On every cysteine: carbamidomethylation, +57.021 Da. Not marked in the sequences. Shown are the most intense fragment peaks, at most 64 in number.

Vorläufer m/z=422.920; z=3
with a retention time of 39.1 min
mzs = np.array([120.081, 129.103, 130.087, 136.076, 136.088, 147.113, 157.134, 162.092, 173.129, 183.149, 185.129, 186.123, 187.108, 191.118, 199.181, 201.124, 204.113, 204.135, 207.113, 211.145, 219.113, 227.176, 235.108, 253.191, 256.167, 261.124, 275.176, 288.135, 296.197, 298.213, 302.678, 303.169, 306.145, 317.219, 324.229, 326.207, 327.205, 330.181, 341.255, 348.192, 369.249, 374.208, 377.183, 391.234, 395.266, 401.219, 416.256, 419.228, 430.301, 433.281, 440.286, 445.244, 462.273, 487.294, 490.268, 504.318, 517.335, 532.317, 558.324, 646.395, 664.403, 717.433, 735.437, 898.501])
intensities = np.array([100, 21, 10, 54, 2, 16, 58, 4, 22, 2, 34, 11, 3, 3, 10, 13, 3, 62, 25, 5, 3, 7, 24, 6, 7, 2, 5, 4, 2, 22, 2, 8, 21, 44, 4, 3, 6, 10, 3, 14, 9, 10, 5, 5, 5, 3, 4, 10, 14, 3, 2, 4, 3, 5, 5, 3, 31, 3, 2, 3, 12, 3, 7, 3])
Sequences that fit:
  ALLAYAFSLLGK 99%
Calculated monoisotopic mass: 1265.7384 Da
Species: Homo sapiens
Order not fixed by the main ion series: A1-L2
Explained peaks:
imm F: 120.08
y_2: 204.14
a_2: 157.13
imm Y: 136.08
y_3: 317.22
b_2: 185.13
y_5: 517.34
internal AY-CO: 207.11
internal AY: 235.11
b_3: 298.21
internal SL-CO: 173.13
internal AYA: 306.15
y_1-H2O: 129.10
y_1: 147.11
internal LAY: 348.19
y_4: 430.30
internal SL: 201.12
y_6: 664.40
y_2-H2O: 186.12
internal LL-CO: 199.18
y_1-NH3: 130.09
internal LAYA: 419.23
b_4: 369.25
internal LL: 227.18
y_7: 735.44
b_5: 532.32
a_4: 341.26
a_5: 504.32
internal AF: 219.11
y_8: 898.50
y_7-H2O: 717.43
y_2-NH3: 187.11
internal AF-CO: 191.12
y_6-H2O: 646.40

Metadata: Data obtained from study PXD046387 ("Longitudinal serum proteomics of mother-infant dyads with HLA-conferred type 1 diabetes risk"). The analysed material came from Homo sapiens. Experimental condition: material: serum; clinical group: HLA-conferred type 1 diabetes risk; time: time of delivery. The sample was digested using trypsin. Recorded with HCD fragmentation (instrument: Q Exactive HF).